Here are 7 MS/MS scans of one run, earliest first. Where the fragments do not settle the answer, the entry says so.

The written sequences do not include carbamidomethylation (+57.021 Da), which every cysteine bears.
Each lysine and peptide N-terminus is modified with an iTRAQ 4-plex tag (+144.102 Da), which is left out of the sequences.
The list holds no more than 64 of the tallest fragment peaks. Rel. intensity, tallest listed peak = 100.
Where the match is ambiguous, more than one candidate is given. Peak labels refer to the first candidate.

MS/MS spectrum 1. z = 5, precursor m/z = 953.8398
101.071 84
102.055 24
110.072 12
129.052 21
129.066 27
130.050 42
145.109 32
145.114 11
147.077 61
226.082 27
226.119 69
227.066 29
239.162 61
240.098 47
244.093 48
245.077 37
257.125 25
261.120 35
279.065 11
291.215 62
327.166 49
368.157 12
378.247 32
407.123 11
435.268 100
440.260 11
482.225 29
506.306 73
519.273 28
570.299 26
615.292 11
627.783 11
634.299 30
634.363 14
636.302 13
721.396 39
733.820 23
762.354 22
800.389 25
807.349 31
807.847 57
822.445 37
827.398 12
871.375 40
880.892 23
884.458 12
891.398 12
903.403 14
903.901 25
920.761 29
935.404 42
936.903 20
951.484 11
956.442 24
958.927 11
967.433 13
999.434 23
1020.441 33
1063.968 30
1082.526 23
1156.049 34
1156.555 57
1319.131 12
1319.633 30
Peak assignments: 435.268: y3; 101.071: imm. Q; 506.306: y4; 291.215: y1; 807.847: b12++ isotope; 1156.555: y19++ isotope; 327.166: internal-PQT; 935.404: b14++; 871.375: b13++; 721.396: y6; 822.445: y7; 1156.049: y19++; 1020.441: b7; 378.247: y2; 145.109: cleaved tag; 807.349: b12++; 1319.633: y22++ isotope; 634.299: b4; 519.273: b3; 570.299: b4-CH4SO; 257.125: internal-QAG; 102.055: imm. E; 956.442: b7-CH4SO; 999.434: b15++; 1082.526: y9; 733.820: b11-H2O++; 762.354: b5; 634.363: y5; 368.157: internal-HTE; 891.398: b6; 827.398: b6-CH4SO; 110.072: imm. H; 1319.131: y22++; 951.484: y8; 627.783: b9++
Best hit: M(ox)QVDQEEPHTEEQQQQPQTPAENKAESEEMETSQAGSK picked at isotope +3 (confidence 65%); or M(ox)QVDQEEPHTEEQQQQ(deam)PQTPAENKAESEEMETSQAGSK picked at isotope +2 (confidence 20%); or M(ox)QVDQEEPHTEEQQQQPQTPAEN(deam)KAESEEMETSQAGSK picked at isotope +2 (confidence 10%)
Observed mass: 4764.163 Da (M+3 peak)

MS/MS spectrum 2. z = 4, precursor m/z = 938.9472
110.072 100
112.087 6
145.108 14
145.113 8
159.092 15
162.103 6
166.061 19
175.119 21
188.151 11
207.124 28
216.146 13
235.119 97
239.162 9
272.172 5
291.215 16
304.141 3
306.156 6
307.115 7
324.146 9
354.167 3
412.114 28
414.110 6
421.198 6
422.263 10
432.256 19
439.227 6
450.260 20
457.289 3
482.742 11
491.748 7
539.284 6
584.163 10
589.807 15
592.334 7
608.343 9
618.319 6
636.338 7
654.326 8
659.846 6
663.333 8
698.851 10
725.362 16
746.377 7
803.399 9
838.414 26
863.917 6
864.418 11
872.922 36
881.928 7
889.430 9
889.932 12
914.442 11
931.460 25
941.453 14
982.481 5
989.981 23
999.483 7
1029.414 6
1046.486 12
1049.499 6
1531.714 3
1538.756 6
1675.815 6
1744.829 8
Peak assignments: 110.072: imm. H; 235.119: internal-PH; 872.922: y16-H3PO4++; 207.124: internal-PH-CO; 838.414: b15++; 931.460: y10; 989.981: b18-H3PO4++; 175.119: y1; 450.260: b3; 432.256: y4; 725.362: y13++; 589.807: b10-H2O++; 159.092: imm. W; 145.108: cleaved tag; 941.453: y17-H3PO4++; 216.146: b1; 1046.486: y11; 482.742: b8-H2O++; 914.442: y10-NH3; 188.151: a1; 698.851: b12++; 422.263: a3; 324.146: internal-HW; 803.399: y9; 608.343: a4; 663.333: b11++; 1744.829: y16-H3PO4; 654.326: b11-H2O++; 491.748: b8++; 636.338: b4; 746.377: y8; 539.284: b9-H2O++; 112.087: imm. R-NH3; 1675.815: b15; 306.156: internal-AHP; 1538.756: b14; 439.227: b7-H2O++; 618.319: y6; 421.198: internal-PHW; 659.846: y12++; 982.481: b8
Best hit: APHWTSASLTEAAAHPHS(ph)PEMKDQGGAGEGLSR picked at isotope +1 (confidence 95%)
PTMs: phosphorylation on S18; Theoretical neutral mass: 3750.7454 Da; Cleavages seen: 17 of 32; Observed mass: 3751.760 Da (M+1 peak); Order taken from the database: P2-H3, T5-S8, L9-E11, P16-E20, G26-A27, G28-E29, G30-S32

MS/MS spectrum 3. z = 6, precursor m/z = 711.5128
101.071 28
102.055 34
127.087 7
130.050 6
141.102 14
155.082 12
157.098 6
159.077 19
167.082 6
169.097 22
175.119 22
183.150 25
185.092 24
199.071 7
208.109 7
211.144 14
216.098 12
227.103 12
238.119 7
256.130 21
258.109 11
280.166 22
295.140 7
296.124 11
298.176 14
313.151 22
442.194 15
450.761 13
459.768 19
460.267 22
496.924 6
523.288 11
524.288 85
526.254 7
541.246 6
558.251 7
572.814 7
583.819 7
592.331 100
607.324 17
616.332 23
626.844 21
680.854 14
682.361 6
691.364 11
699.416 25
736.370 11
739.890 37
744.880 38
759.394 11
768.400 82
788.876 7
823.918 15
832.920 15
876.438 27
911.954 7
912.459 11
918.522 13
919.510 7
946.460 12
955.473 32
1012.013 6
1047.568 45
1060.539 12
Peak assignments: 592.331: y12++; 524.288: b7++; 768.400: y16-H3PO4++; 1047.568: b7; 744.880: b11++; 739.890: y15-H3PO4++; 102.055: imm. E; 955.473: y20-H3PO4++; 101.071: imm. Q; 876.438: y18-H3PO4++; 699.416: y7; 183.150: internal-PL-CO; 185.092: internal-PS; 616.332: b9++; 175.119: y1; 460.267: b6++ isotope; 280.166: internal-SPL-H2O; 313.151: internal-GASP; 169.097: internal-PA; 256.130: internal-PAS; 626.844: y13-H3PO4++; 459.768: b6++; 159.077: internal-AS; 607.324: b9-H2O++; 832.920: y17-H3PO4++; 442.194: internal-QEPS; 298.176: internal-SPL; 680.854: b10++; 141.102: internal-PA-CO; 211.144: internal-PL; 918.522: b6; 450.761: b6-H2O++; 227.103: internal-EP; 1060.539: y22-H3PO4++; 216.098: internal-SGA; 155.082: internal-GP; 736.370: b11-NH3++; 258.109: internal-QE; 912.459: y19-H3PO4++ isotope; 691.364: y14-H3PO4++; 583.819: y12-NH3++; 572.814: b8++; 238.119: internal-PAS-H2O; 526.254: y15+++; 127.087: internal-GP-CO; 911.954: y19-H3PO4++; 788.876: y15++; 167.082: internal-PS-H2O; 157.098: internal-PS-CO; 1012.013: y21-H3PO4++
Best hit: KANSTQEPSQ(deam)QPASSGASPLSASEGPES(ph)PGSSRPSVAGLR picked at isotope +1 (confidence 60%); or KANSTQEPSQQ(deam)PASSGASPLSASEGPES(ph)PGSSRPSVAGLR picked at isotope +1 (confidence 20%); or KANSTQEPSQQPASSGASPLSASEGPES(ph)PGSSRPSVAGLR picked at isotope +2 (confidence 5%)
Observed mass: 4263.033 Da (M+1 peak)

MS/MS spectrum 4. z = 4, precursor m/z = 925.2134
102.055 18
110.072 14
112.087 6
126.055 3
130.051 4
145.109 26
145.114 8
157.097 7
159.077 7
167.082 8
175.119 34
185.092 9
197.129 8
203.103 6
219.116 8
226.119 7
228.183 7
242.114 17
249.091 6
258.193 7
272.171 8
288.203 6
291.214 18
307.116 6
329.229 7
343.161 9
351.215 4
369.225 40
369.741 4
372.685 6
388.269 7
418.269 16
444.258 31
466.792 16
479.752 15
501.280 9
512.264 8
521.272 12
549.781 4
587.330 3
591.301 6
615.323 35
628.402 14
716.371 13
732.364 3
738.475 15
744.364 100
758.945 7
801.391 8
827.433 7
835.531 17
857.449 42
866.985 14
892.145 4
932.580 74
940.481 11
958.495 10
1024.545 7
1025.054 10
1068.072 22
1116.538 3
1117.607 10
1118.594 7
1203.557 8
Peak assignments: 744.364: b6; 932.580: y7; 857.449: b7; 369.225: y3; 615.323: b5; 175.119: y1; 444.258: b3; 145.109: cleaved tag; 1068.072: y17-H3PO4++; 102.055: imm. E; 835.531: y6; 418.269: y6++; 466.792: y7++; 738.475: y5; 866.985: y13-H3PO4++; 716.371: a6; 940.481: b8-H2O; 958.495: b8; 1025.054: y16-H3PO4++ isotope; 1117.607: y18-H3PO4++; 185.092: internal-TT-H2O; 501.280: b4; 272.171: y2; 258.193: b1; 1024.545: y16-H3PO4++; 159.077: internal-TG; 758.945: y11-H3PO4++; 329.229: b2; 203.103: internal-TT; 249.091: internal-TM(ox); 112.087: imm. R-NH3; 351.215: y3-H2O; 369.741: y5++; 587.330: a5
Best hit: IADGNEITTGTM(ox)VSSIDSEKQDS(ph)PPPKPPR picked at isotope +2 (confidence 95%)
PTMs: oxidation on M12 and phosphorylation on S23; Theoretical neutral mass: 3694.8127 Da; Cleavages seen: 14 of 29; Observed mass: 3696.824 Da (M+2 peak); Order taken from the database: T9-S23, P26-K27

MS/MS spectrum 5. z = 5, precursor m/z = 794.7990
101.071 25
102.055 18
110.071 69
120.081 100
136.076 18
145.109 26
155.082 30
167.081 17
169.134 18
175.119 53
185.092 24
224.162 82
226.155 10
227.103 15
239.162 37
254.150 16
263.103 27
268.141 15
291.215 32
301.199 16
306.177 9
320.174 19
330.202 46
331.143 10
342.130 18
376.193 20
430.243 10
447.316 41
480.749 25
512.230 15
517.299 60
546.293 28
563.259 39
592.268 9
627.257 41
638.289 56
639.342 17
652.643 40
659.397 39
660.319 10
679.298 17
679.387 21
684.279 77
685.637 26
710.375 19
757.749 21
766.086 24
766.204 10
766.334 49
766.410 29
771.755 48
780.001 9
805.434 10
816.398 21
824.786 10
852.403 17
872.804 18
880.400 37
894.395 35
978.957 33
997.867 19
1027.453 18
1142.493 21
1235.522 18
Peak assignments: 120.081: imm. F; 684.279: b5; 517.299: y9++; 175.119: y1; 627.257: b4; 563.259: b4-CH4SO; 880.400: b7; 145.109: cleaved tag; 816.398: b7-CH4SO; 1142.493: b9; 679.387: y6; 136.076: imm. Y; 852.403: a7; 254.150: internal-GPV; 512.230: b3
Best hit: GM(ox)YDGPVFDLTTTPKGGTPAGSTRGS(ph)PTRPNPPVR picked at isotope +1 (confidence 40%); or GM(ox)YDGPVFDLTTT(ph)PKGGTPAGSTRGSPTRPNPPVR picked at isotope +1 (confidence 20%); or GM(ox)YDGPVFDLTTTPKGGT(ph)PAGSTRGSPTRPNPPVR picked at isotope +1 (confidence 10%); or GM(ox)YDGPVFDLT(ph)TTPKGGTPAGSTRGSPTRPNPPVR picked at isotope +1 (confidence 5%); or none of these (confidence 25%)
Observed mass: 3968.959 Da (M+1 peak)

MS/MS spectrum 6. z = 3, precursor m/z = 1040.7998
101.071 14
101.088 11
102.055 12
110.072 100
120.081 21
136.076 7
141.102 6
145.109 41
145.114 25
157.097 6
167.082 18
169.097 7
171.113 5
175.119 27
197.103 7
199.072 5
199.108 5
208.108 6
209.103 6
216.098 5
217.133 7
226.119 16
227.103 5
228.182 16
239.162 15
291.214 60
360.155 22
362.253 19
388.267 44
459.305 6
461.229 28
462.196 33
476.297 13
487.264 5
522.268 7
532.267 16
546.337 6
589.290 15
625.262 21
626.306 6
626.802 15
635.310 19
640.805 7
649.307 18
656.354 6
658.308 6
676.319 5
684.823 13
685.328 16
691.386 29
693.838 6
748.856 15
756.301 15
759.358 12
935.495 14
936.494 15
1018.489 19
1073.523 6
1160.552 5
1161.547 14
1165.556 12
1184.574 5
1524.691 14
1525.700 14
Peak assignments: 110.072: imm. H; 291.214: y1; 145.109: cleaved tag; 691.386: y5; 461.229: b3; 360.155: internal-PFD; 120.081: imm. F; 1018.489: y8; 362.253: y2; 649.307: b12-H3PO4++; 226.119: internal-QP; 532.267: b4; 685.328: b13-H3PO4++ isotope; 748.856: b14-H3PO4++; 589.290: b5; 1525.700: y12 isotope; 1161.547: b11-H3PO4 isotope; 1524.691: y12; 101.071: imm. Q; 476.297: y3; 684.823: b13-H3PO4++; 759.358: b7-H3PO4; 1165.556: y9; 640.805: y10++; 209.103: internal-HA; 1073.523: b10-H3PO4; 658.308: b6-H2O; 1160.552: b11-H3PO4; 676.319: b6; 216.098: internal-SQ
Best hit: MGQAGST(ph)ISNSHAQPFDFPDDSQNAK picked at isotope +2 (confidence 50%); or MGQAGSTIS(ph)NSHAQPFDFPDDSQNAK picked at isotope +2 (confidence 35%); or MGQAGSTISNS(ph)HAQPFDFPDDSQNAK picked at isotope +2 (confidence 10%)
Observed mass: 3119.378 Da (M+2 peak)

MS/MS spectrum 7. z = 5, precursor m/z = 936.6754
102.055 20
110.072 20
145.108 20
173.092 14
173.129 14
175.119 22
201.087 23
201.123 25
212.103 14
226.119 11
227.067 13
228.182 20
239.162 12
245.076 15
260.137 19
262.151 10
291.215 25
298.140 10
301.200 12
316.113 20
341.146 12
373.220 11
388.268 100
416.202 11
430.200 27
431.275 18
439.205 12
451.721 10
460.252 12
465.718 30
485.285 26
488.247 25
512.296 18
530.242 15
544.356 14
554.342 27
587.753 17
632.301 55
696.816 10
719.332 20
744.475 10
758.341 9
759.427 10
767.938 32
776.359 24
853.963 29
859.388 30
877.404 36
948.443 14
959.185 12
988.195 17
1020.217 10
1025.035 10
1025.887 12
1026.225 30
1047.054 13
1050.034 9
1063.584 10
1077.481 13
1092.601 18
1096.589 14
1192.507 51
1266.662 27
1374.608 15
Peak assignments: 388.268: y2; 632.301: b5; 1192.507: b11; 877.404: b8; 767.938: y11-H3PO4++; 859.388: b8-H2O; 853.963: y13-H3PO4++; 1266.662: y21-H3PO4++; 554.342: y4-H3PO4; 291.215: y1; 201.123: internal-LS; 776.359: b7; 201.087: internal-AE; 316.113: internal-AED; 102.055: imm. E; 145.108: cleaved tag; 110.072: imm. H; 719.332: b6; 260.137: b1; 431.275: internal-SAK; 1374.608: b13-H2O; 245.076: internal-ED; 544.356: internal-LSAK; 1096.589: y18-H3PO4++; 948.443: b9; 173.092: internal-TA; 173.129: internal-LS-CO; 1047.054: y17-H3PO4++; 1077.481: b10; 227.067: internal-ED-H2O; 341.146: internal-PQD; 460.252: b3; 373.220: b2; 226.119: internal-PQ; 1025.035: b18++; 758.341: b7-H2O
Best hit: DLSGDSGTAEDLSLLSAKPQDVGTLDGDQRHEAKSPS(ph)PK picked at isotope +1 (confidence 80%); or DLSGDSGTAEDLSLLSAKPQDVGTLDGDQRHEAKS(ph)PSPK picked at isotope +1 (confidence 5%)
Observed mass: 4678.341 Da (M+1 peak)

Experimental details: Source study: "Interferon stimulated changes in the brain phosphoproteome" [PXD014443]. The origin of the sample is Mus musculus. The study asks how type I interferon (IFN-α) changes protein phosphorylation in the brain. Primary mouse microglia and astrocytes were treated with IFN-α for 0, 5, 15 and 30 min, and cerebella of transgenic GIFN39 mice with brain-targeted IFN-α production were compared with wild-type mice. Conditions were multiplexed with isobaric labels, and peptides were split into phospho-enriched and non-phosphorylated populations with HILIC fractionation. Conditions of this sample: material: primary astrocytes; extract: singly phosphorylated peptides; fraction: 2. The protease used was trypsin. Acquisition was done on Q Exactive.